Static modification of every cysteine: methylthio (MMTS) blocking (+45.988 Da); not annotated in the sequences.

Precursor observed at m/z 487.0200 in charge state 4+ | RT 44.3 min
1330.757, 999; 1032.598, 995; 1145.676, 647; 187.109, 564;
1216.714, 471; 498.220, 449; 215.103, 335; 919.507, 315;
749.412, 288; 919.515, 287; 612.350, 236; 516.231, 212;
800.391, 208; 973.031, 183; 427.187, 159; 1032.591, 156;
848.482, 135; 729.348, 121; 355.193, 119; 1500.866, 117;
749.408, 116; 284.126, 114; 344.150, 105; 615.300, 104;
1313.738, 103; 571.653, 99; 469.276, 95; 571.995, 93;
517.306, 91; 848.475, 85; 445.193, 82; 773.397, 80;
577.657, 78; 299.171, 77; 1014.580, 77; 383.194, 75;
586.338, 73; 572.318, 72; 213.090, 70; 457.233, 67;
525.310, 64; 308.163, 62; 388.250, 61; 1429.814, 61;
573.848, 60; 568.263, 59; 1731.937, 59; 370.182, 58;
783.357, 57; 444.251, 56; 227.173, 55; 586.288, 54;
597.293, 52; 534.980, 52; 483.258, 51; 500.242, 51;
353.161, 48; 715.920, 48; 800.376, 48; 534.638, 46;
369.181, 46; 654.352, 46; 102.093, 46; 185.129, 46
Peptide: DVETAVNALIAVHSHQLK (0.99)
PTMs: none; Calculated monoisotopic mass: 1944.0429 Da; Matched intensity: 72%; Backbone bonds with an ion: 14 of 17; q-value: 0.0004; Source protein: RNA-binding protein, putative (Tb11.01.5690, Q382C7); Location: 439-456; Observed mass: 1944.051 Da; Order not shown by the fragments: D1-V2, Q16-K18
Assignments:
y3 388.250
y4 525.310
y5 612.350
y6 749.408
y7 848.475
y8 919.507
y9 1032.598
y10 1145.676
y11 1216.714
y12 1330.757
y12+++ 444.251
y13 1429.814
y14 1500.866
y15+++ 534.638
y16+++ 577.657
b2 215.103
b3 344.150
b4 445.193
b5 516.231
b6 615.300
b7 729.348
b8 800.376
y9-H2O 1014.580
y12-NH3 1313.738
b4-H2O 427.187
b5-H2O 498.220
b6-H2O 597.293
b8-NH3 783.357
a2 187.109
prec++ 973.031
AL internal 185.129
LI internal 227.173
NAL internal 299.171
SHQ internal 353.161
y15+++ iso1 534.980

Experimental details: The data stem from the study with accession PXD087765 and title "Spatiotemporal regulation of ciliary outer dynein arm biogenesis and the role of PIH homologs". The sample derives from Trypanosoma brucei. Conditions of this sample: genotype: PIH1D1 RNAi knockdown. The proteins underwent trypsin digestion. The spectra were recorded on TripleTOF 5600.